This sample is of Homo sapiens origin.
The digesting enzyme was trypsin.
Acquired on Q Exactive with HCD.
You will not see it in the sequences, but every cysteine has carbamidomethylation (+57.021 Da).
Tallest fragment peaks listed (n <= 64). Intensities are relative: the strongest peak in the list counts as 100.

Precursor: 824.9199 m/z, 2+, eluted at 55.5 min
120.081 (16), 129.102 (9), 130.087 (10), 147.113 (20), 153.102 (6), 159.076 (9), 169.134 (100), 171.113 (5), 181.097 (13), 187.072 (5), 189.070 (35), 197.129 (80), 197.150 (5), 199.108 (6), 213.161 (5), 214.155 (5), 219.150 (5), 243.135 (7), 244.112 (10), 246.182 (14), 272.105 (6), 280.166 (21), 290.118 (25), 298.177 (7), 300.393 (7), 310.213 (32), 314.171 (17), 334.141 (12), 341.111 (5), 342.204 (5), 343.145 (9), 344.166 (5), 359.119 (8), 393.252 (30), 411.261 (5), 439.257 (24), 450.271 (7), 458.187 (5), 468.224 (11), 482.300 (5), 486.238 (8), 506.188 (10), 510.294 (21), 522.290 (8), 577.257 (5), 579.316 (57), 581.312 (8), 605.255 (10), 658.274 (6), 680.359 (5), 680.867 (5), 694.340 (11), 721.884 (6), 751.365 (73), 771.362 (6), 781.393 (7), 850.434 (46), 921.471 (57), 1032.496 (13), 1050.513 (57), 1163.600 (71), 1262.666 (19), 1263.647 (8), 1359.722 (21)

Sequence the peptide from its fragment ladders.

The precursor at m/z 824.9199 with charge 2+ has a neutral mass of 1647.825 Da.

y series (read from the C-terminus; start 19.018, water plus a proton):
y1 147.113: +128.095 = K
y2 246.182: +99.069 = V
y3 393.252: +147.070 = F
y4 522.290: +129.038 = E
y5 579.316: +57.026 = G
y6 694.340: +115.024 = D
y7 751.365: +57.025 = G
y8 850.434: +99.069 = V
y9 921.471: +71.037 = A
y10 1050.513: +129.042 = E
y11 1163.600: +113.087 = L/I
y12 1262.666: +99.066 = V
y13 1359.722: +97.056 = P
Last y ion to whole peptide (MH+): 289.11 = a stretch that the mass alone does not identify

Stepping through the b ions from the N-terminus, beginning from a proton (1.007):
b2 189.070: +188.063 = tentatively G + M, or S + T, order unknown
b3 290.118: +101.048 = T
b5 486.238: +196.120 = tentatively P + V, order unknown

Reading, N- to C-terminus: {188.063}TPVLEAVGDGEFVK (unresolved stretches are given as masses). Any L could be I.

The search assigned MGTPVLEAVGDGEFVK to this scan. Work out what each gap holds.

188.063 = MG (calculated 188.062)
The whole peptide comes to 1647.818 Da, against 1647.825 measured.

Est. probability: 99%
Fragment matches:
169.134: internal PV-CO
197.129: internal PV
751.365: y7
1163.600: y11
579.316: y5
1050.513: y10
921.471: y9
850.434: y8
189.070: b2
310.213: internal PVL
393.252: y3
290.118: b3
439.257: internal PVLE
1359.722: y13
510.294: internal PVLEA
280.166: internal TPV-H2O
147.113: y1
1262.666: y12
314.171: internal LEA
120.081: immonium F
246.182: y2
1032.496: y10-H2O
181.097: internal TP-H2O
334.141: internal GEF
468.224: b5-H2O
694.340: y6
130.087: y1-NH3
129.102: y1-H2O
159.076: internal GT
522.290: y4
581.312: b6-H2O
486.238: b5
359.119: internal GDGE
781.393: b8-H2O
243.135: internal LE
298.177: internal TPV
721.884: y14-H2O++
199.108: internal TP
272.105: b3-H2O
411.261: internal TPVL
342.204: internal VLE
213.161: internal VL
187.072: internal GE
680.359: y13++
171.113: internal AV